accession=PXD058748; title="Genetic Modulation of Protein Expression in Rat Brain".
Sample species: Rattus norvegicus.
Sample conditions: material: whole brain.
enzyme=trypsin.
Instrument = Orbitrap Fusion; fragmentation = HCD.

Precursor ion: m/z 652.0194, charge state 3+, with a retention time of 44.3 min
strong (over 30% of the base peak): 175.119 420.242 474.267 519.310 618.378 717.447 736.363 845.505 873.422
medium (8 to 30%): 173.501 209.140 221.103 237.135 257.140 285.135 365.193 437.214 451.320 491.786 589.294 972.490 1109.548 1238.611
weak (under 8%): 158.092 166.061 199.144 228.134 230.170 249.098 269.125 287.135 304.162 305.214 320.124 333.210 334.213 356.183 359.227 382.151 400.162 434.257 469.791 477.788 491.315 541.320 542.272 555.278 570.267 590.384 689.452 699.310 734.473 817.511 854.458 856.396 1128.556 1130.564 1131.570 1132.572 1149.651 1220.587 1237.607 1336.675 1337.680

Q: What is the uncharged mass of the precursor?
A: A neutral mass of 1953.036 Da follows from (m/z − 1.00728) × 3.

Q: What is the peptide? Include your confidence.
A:
  [TMTpro]-DVVVQHVHFDGLER: 0.99

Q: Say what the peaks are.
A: 175.119 is y1 | 304.162 is y2 | 474.267 is y4 | 589.294 is y5 | 736.363 is y6 | 873.422 is y7 | 437.214 is y7(2+) | 972.490 is y8 | 1109.548 is y9 | 555.278 is y9(2+) | 1237.607 is y10 | 1336.675 is y11 | 420.242 is b1 | 519.310 is b2 | 618.378 is b3 | 717.447 is b4 | 845.505 is b5 | 491.786 is b6(2+) | 541.320 is b7(2+) | 158.092 is y1-17 | 287.135 is y2-17 | 856.396 is y7-17 | 1220.587 is y10-17 | 491.315 is a2 | 590.384 is a3 | 689.452 is a4 | 817.511 is a5 | 199.144 is int VV | 209.140 is int HV-28 | 228.134 is int VQ | 237.135 is int HV | 257.140 is int HF-28 | 285.135 is int HF | 320.124 is int FDG | 365.193 is int VQH | 400.162 is int HFD | 305.214 is whole tag | 1337.680 is y11 M+1

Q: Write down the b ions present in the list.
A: b1, b2, b3, b4, b5, b6 and b7.

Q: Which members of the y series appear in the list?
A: y1, y2, y4, y5, y6, y7, y8, y9, y10 and y11.

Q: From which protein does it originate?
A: Sorting and assembly machinery component 50 homolog (Samm50, Q6AXV4), residues 44 to 57.

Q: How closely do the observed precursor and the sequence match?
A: The error is -1.5 ppm relative to the theoretical m/z of 652.0204.